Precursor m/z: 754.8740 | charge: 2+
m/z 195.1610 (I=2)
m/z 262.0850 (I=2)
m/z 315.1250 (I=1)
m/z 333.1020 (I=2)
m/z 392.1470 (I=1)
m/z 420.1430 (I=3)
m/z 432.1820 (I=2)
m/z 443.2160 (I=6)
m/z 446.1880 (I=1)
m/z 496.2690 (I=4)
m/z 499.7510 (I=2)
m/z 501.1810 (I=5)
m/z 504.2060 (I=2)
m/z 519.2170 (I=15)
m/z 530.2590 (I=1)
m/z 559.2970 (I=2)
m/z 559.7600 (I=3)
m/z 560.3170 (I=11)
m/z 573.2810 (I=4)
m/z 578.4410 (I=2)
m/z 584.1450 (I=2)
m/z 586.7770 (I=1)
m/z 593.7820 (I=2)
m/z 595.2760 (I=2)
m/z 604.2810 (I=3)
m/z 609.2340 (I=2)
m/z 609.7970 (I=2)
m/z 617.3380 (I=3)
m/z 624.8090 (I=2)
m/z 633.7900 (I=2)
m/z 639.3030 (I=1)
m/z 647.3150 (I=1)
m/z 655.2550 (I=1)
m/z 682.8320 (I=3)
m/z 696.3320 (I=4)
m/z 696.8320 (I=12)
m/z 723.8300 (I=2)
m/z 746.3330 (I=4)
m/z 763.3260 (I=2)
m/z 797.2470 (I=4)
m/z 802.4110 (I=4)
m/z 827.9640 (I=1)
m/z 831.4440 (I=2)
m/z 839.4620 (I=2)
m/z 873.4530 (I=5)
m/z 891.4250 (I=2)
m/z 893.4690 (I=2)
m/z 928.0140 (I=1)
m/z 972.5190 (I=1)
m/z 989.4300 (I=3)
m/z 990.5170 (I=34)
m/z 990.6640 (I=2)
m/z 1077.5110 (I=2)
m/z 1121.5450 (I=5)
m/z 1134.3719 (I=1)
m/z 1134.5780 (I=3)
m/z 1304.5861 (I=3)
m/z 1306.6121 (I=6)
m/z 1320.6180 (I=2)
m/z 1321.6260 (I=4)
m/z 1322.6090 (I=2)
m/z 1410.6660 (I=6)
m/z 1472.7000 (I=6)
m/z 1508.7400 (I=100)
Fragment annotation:
y5 560.3170
y7 +WF 893.4690
y8 +P 990.5170
y9 +M 1121.5450
y11 +SN 1322.6090
b5 519.2170
b9 1077.5110
b11 +GW 1320.6180
b12 2+ +A 696.3320
y10-NH3 2+ 609.7970
y12-NH3 2+ 696.8320
b9-H2O 2+ 530.2590
internal PWFK 559.2970
Sequence: VSSNMPWFKGWAV
Confidence in the match: 0.99
PTMs: none; Chemical formula: C72H101N17O17S; Calculated mass: 1507.7282 Da; Error: +3.5 ppm; Share of listed intensity explained: 29%; Bond coverage: 8 of 12; From protein: Elongation factor 1-alpha (eef-1A.1, P53013); Protein positions: 204-216; Taxon: Caenorhabditis elegans; Measured neutral mass: 1507.733 Da; Order not shown by the fragments: V1-S2, S3-N4, W7-F8, G10-W11

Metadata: Sample from Caenorhabditis elegans. Protease for the digest: Glu-C.